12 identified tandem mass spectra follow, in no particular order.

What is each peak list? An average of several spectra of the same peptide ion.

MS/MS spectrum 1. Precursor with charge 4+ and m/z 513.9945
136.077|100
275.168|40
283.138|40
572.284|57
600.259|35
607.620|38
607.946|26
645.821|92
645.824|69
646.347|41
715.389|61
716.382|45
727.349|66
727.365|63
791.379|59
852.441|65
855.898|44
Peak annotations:
* 275.168 = y3 +GAK
* 715.389 = y7
* 852.441 = y8 +H
* 572.284 = y10^2 +YQ
* 645.821 = y11^2 +F
* 727.349 = y12^2 +Y
* 791.379 = y14^2 +GA
* 855.898 = y15^2 +E
* 600.259 = b6
* 136.077 = imm Y
* 716.382 = y7 iso1
What it could be:
1. VDQEGAYFYQHGFHVGAK: 90%
Elemental formula: C95H129N25O27; Calculated mass: 2051.9490 Da

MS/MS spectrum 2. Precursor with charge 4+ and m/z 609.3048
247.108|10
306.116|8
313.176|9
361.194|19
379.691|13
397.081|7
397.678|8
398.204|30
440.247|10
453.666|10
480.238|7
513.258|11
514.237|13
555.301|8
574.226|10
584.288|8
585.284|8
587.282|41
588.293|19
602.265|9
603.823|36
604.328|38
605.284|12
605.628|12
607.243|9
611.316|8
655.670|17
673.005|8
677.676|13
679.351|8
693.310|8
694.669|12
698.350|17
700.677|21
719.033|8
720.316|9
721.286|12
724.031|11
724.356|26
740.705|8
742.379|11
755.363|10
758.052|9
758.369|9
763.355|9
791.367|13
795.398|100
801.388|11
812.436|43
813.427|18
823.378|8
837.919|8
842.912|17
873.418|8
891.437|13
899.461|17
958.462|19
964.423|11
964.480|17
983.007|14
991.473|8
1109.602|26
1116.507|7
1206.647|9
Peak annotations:
* 361.194 = y2 +WR
* 587.282 = y4 +PE
* 812.436 = y6 +PK
* 899.461 = y7 +S
* 1109.602 = y9 +PI
* 555.301 = y9^2
* 1206.647 = y10 +P
* 603.823 = y10^2
* 842.912 = y14^2
* 605.284 = y15^3 +E
* 724.031 = y19^3
* 698.350 = y5-17
* 795.398 = y6-17
* 398.204 = y6-17^2
* 247.108 = b2-18
* 964.480 = b18-17^2
* 588.293 = y4 iso1
* 604.328 = y10^2 iso1
* 605.628 = y15^3 iso1
* 724.356 = y19^3 iso1
* 813.427 = y6 iso1
What it could be:
1. YTAATLEHGM(ox)HPPISPKPEWR: 90%
Elemental formula: C110H164N30O31S; Calculated mass: 2433.1899 Da

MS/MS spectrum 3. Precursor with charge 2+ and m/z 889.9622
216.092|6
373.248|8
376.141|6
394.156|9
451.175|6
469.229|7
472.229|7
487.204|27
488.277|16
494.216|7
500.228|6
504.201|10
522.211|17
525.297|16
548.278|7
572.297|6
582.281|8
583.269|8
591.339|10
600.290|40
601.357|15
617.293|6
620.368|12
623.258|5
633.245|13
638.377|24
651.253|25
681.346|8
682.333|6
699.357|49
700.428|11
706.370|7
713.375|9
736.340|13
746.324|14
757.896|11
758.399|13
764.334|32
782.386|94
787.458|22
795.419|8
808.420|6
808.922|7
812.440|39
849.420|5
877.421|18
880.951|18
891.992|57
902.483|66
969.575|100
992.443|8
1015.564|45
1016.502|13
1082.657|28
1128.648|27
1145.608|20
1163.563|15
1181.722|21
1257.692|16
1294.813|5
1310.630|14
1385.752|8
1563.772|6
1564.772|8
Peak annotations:
* 373.248 = y3 +VVR
* 488.277 = y4 +D
* 601.357 = y5 +L
* 700.428 = y6 +V
* 787.458 = y7 +S
* 902.483 = y8 +D
* 1015.564 = y9 +I
* 1128.648 = y10 +L
* 1257.692 = y11 +E
* 1385.752 = y13 +GA
* 757.896 = y14^2 +E
* 808.420 = y15^2 +T
* 394.156 = b3 +YTE
* 451.175 = b4 +G
* 522.211 = b5 +A
* 651.253 = b6 +E
* 764.334 = b7 +L
* 877.421 = b8 +I
* 992.443 = b9 +D
* 376.141 = b3-18
* 504.201 = b5-18
* 633.245 = b6-18
* 746.324 = b7-18
* 494.216 = a5
* 623.258 = a6
* 736.340 = a7
* 849.420 = a8
* 880.951 = precursor-18^2
* 758.399 = y14^2 iso1
* 808.922 = y15^2 iso1
What it could be:
1. YTEGAELIDSVLDVVR: 99%
Elemental formula: C78H127N19O28; Calculated mass: 1777.9098 Da

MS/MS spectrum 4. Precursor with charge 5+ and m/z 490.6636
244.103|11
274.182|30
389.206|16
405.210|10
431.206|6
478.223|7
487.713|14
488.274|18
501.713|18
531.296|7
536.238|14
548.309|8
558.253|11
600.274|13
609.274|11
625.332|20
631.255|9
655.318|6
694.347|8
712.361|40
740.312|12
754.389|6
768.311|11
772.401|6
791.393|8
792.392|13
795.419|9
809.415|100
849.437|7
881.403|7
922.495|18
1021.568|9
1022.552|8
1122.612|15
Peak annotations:
* 274.182 = y2 +VR
* 389.206 = y3 +D
* 488.274 = y4 +V
* 625.332 = y5 +H
* 712.361 = y6 +S
* 809.415 = y7 +P
* 405.210 = y7^2
* 922.495 = y8 +L
* 1021.568 = y9 +V
* 1122.612 = y10 +T
* 694.347 = y6-18
* 792.392 = y7-17
* 795.419 = y14-17^2
* 655.318 = b11-18^2
* 244.103 = int(GW)
* 536.238 = int(PSHVD)
* 548.309 = int(PHITV)
What it could be:
1. VIGWYHSHPHITVLPSHVDVR: 90%
Elemental formula: C114H169N33O28; Calculated mass: 2448.2815 Da

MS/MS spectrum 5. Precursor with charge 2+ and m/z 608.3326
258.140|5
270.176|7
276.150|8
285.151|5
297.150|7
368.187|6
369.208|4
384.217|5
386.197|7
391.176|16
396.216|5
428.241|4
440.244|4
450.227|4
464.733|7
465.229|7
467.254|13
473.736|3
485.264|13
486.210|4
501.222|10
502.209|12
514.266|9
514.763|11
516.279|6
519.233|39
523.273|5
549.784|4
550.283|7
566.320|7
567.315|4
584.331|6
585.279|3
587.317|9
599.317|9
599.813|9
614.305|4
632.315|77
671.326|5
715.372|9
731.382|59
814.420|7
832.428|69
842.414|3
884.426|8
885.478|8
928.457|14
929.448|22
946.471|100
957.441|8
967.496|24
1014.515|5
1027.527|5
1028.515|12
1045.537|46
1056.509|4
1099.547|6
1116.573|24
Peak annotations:
* 276.150 = y2 +EK
* 391.176 = y3 +D
* 519.233 = y4 +Q
* 632.315 = y5 +I
* 731.382 = y6 +V
* 832.428 = y7 +T
* 946.471 = y8 +N
* 473.736 = y8^2
* 1045.537 = y9 +V
* 523.273 = y9^2
* 1116.573 = y10 +A
* 270.176 = b3 +VAV
* 384.217 = b4 +N
* 485.264 = b5 +T
* 584.331 = b6 +V
* 258.140 = y2-18
* 501.222 = y4-18
* 502.209 = y4-17
* 614.305 = y5-18
* 814.420 = y7-18
* 928.457 = y8-18
* 929.448 = y8-17
* 464.733 = y8-18^2
* 465.229 = y8-17^2
* 1027.527 = y9-18
* 1028.515 = y9-17
* 514.266 = y9-18^2
* 514.763 = y9-17^2
* 1099.547 = y10-17
* 549.784 = y10-18^2
* 467.254 = b5-18
* 566.320 = b6-18
* 599.317 = precursor-18^2
* 599.813 = precursor-17^2
* 285.151 = int(AVN)
* 386.197 = int(AVNT)
* 428.241 = int(NTVI)
* 486.210 = int(IQDE)
* 567.315 = b6-18 iso1
What it could be:
1. VAVNTVIQDEK: 99%
Elemental formula: C52H90N14O19; Calculated mass: 1214.6507 Da

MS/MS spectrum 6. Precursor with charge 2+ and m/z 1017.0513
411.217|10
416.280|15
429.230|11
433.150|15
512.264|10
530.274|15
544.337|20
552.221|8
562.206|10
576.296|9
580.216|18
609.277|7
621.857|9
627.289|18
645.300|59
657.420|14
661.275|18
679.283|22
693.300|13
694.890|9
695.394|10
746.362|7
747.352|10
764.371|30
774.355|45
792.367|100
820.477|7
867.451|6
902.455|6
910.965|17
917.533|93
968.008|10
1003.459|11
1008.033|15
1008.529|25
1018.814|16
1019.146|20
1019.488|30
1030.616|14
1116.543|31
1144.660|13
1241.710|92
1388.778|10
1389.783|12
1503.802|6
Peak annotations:
* 416.280 = y4
* 544.337 = y5 +Q
* 657.420 = y6 +L
* 820.477 = y7 +Y
* 917.533 = y8 +P
* 1030.616 = y9 +L
* 1144.660 = y10 +N
* 1241.710 = y11 +P
* 1388.778 = y12 +F
* 694.890 = y12^2
* 1503.802 = y13 +D
* 867.451 = y15^2 +ET
* 910.965 = y16^2 +S
* 429.230 = b4
* 530.274 = b5 +T
* 645.300 = b6 +D
* 792.367 = b7 +F
* 1003.459 = b9 +PN
* 1116.543 = b10 +L
* 902.455 = y16-17^2
* 411.217 = b4-18
* 512.264 = b5-18
* 627.289 = b6-18
* 774.355 = b7-18
* 764.371 = a7
* 1008.033 = precursor-18^2
* 1008.529 = precursor-17^2
* 433.150 = int(SETD)
* 695.394 = y12^2 iso1
* 1389.783 = y12 iso1
What it could be:
1. VLSETDFPNLPYLQAVVK: 99%
Elemental formula: C95H149N21O28; Calculated mass: 2032.0881 Da

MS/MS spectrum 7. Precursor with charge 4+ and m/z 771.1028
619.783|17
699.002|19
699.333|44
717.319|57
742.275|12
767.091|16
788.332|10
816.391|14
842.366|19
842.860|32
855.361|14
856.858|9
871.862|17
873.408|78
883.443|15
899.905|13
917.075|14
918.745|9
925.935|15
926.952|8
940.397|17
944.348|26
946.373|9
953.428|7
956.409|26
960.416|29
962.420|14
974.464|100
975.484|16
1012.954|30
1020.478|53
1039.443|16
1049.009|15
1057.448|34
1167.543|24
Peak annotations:
* 717.319 = y7
* 816.391 = y8 +V
* 873.408 = y9 +G
* 1020.478 = y10 +F
* 1167.543 = y11 +F
* 619.783 = y12^2 +A
* 842.366 = y16^2
* 956.409 = y18^2 +DL
* 1012.954 = y19^2 +L
* 960.416 = y27^3
* 944.348 = b9
* 1057.448 = b10 +L
* 871.862 = b16^2
* 1039.443 = b10-18
* 842.860 = y16^2 iso1
What it could be:
1. TTMEDAHSALLDLDNDTAFFGVFDGHGGK: 90%
Elemental formula: C134H197N35O47S; Calculated mass: 3080.3822 Da

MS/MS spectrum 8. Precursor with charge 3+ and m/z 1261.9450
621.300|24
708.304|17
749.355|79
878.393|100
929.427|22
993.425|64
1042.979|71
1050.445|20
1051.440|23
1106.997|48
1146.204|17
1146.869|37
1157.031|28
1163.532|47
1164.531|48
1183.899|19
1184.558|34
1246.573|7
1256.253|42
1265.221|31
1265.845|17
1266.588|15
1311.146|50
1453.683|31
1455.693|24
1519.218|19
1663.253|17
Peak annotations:
* 1164.531 = y11
* 708.304 = y14^2 +GGH
* 929.427 = y18^2
* 1106.997 = y21^2 +EPE
* 1311.146 = y25^2
* 1453.683 = y28^2 +N(deam)GL
* 1146.204 = y32^3
* 1183.899 = y33^3 +L
* 621.300 = b5
* 749.355 = b6 +Q
* 878.393 = b7 +E
* 993.425 = b8 +N(deam)
* 1050.445 = b9 +G
* 1163.532 = b10 +L
* 1455.693 = b13-17
* 1256.253 = precursor-17^3
* 1051.440 = b9 iso1
What it could be:
1. YALIC(cam)QEN(deam)GLVPIVEPEILTDGGHDIGTC(cam)AAATER: 90%
Elemental formula: C162H259N43O57S2; Calculated mass: 3782.8131 Da

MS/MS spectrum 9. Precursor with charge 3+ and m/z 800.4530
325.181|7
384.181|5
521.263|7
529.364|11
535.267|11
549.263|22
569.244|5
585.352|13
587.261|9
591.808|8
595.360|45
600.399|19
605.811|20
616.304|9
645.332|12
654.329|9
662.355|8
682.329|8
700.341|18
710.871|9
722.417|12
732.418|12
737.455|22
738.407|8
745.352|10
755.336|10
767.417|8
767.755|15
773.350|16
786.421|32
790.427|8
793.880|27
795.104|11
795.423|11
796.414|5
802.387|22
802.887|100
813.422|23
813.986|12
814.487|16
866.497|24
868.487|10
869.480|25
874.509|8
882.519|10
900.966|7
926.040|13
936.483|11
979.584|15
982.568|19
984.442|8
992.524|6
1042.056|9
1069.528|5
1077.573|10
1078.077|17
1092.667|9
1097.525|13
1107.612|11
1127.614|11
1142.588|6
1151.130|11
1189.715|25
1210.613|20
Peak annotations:
* 529.364 = y5
* 600.399 = y6 +A
* 737.455 = y7 +H
* 866.497 = y8 +E
* 979.584 = y9 +L
* 1092.667 = y10 +L
* 1189.715 = y11 +P
* 595.360 = y11^2
* 813.986 = y15^2
* 882.519 = y16^2 +H
* 926.040 = y17^2 +S
* 738.407 = y20^3 +SQF
* 549.263 = b5
* 773.350 = b7 +SH
* 984.442 = b9 +PN
* 1097.525 = b10 +L
* 1210.613 = b11 +L
* 605.811 = b11^2
* 654.329 = b12^2 +P
* 710.871 = b13^2 +L
* 767.417 = b14^2 +L
* 992.524 = b18^2
* 1042.056 = b19^2 +V
* 1077.573 = b20^2 +A
* 384.181 = b4-18
* 755.336 = b7-18
* 645.332 = b12-18^2
* 521.263 = a5
* 745.352 = a7
* 1069.528 = a10
* 325.181 = int(PNL)
* 814.487 = y15^2 iso1
* 1078.077 = b20^2 iso1
What it could be:
1. VSSQFSHPNLLPLLEHAIVAVK: 99%
Elemental formula: C111H179N29O30; Calculated mass: 2398.3373 Da

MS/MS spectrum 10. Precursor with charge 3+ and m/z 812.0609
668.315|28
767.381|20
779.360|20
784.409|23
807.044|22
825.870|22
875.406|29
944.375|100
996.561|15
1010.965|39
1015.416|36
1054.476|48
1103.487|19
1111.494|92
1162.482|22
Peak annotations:
* 944.375 = y7
* 1015.416 = y8 +A
* 1162.482 = y9 +F
* 825.870 = y13^2
* 875.406 = y14^2 +V
* 1010.965 = y17^2 +N(deam)GV
* 1054.476 = y18^2 +S
* 1111.494 = y19^2 +N
* 784.409 = b8
* 996.561 = b10 +LV
* 668.315 = b7-17
* 767.381 = b8-17
What it could be:
1. VLNSN(deam)GVVLVEFFAPWC(cam)GHC(cam)K: 90%
Elemental formula: C111H164N28O30S2; Calculated mass: 2433.1610 Da

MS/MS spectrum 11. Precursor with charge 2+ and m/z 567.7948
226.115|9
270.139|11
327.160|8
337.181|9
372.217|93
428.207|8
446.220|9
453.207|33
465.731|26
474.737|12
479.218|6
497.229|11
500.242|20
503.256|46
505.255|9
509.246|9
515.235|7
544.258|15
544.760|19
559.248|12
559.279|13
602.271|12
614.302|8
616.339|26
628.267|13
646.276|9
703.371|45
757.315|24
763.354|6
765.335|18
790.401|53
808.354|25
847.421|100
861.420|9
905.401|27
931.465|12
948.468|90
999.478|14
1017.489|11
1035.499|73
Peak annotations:
* 372.217 = y3 +PQK
* 503.256 = y4 +M
* 616.339 = y5 +I
* 703.371 = y6 +S
* 790.401 = y7 +S
* 847.421 = y8 +G
* 948.468 = y9 +T
* 474.737 = y9^2
* 1035.499 = y10 +S
* 763.354 = b8
* 465.731 = y9-18^2
* 1017.489 = y10-18
* 509.246 = y10-18^2
* 270.139 = b3-18
* 327.160 = b4-18
* 614.302 = b7-18
* 226.115 = int(PQ)
What it could be:
1. VSTGSSIMPQK: 99%
Elemental formula: C47H83N13O17S; Calculated mass: 1133.5751 Da

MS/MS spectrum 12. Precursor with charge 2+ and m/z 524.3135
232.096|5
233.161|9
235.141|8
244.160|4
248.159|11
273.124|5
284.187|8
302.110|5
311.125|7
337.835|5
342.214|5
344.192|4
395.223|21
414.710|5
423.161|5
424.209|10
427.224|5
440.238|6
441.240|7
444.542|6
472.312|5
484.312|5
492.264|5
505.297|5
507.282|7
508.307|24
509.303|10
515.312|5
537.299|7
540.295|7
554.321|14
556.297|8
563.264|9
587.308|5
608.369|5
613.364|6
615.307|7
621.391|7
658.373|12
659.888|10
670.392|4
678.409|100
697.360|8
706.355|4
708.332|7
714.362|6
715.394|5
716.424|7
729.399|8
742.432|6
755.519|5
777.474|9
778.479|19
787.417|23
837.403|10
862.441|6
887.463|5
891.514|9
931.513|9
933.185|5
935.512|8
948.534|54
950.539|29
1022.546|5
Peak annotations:
* 248.159 = y2 +TK
* 395.223 = y3 +F
* 508.307 = y4 +I
* 621.391 = y5 +L
* 678.409 = y6 +G
* 777.474 = y7 +V
* 891.514 = y8 +N
* 948.534 = y9 +G
* 427.224 = b5
* 931.513 = y9-17
* 284.187 = int(GLI)
* 509.303 = y4 iso1
What it could be:
1. VGNVGLIFTK: 99%
Elemental formula: C49H82N12O13; Calculated mass: 1046.6124 Da; Protein's organism: Zea mays

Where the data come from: The sample derives from Zea mays. Ions fragmented via CID.